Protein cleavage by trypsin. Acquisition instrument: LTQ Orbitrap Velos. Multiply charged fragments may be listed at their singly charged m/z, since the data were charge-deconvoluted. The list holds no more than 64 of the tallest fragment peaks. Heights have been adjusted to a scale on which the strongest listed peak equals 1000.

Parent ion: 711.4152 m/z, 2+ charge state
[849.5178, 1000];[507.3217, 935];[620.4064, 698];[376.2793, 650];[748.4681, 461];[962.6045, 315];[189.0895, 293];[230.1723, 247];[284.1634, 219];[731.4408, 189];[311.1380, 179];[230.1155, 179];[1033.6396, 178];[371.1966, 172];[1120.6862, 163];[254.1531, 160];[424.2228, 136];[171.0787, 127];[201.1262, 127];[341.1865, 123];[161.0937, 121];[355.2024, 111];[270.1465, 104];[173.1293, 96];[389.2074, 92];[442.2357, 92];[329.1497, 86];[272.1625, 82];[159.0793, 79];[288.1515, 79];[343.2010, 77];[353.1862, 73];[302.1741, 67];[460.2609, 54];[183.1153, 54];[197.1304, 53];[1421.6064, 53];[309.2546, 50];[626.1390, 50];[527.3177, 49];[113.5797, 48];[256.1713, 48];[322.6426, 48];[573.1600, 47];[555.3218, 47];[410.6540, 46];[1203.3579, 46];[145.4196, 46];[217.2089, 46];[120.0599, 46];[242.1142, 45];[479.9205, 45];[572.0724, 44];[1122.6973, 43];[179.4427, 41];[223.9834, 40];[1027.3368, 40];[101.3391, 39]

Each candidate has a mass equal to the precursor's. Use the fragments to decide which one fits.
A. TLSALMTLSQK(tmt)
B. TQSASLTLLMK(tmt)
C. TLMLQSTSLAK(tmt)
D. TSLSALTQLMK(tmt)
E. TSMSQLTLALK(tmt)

D; TSLSALTQLMK(tmt). Number of matched b and y ions: 2 for A, 4 for B, 2 for C, 10 for D and 2 for E.

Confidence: secure, 99%
Assigned peaks: 159.0793 internal-SA, 161.0937 a2, 171.0787 b2-18, 173.1293 internal-SL-28, 183.1153 internal-SL-18, 189.0895 b2, 201.1262 internal-SL, 230.1155 internal-TQ, 230.1723 whole tag, 254.1531 internal-LSA-18, 272.1625 internal-LSA, 284.1634 b3-18, 302.1741 b3, 343.2010 internal-LTQ, 371.1966 b4-18, 376.2793 y1, 389.2074 b4, 442.2357 b5-18, 507.3217 y2, 555.3218 b6-18, 620.4064 y3, 731.4408 y4-17, 748.4681 y4, 849.5178 y5, 962.6045 y6, 1033.6396 y7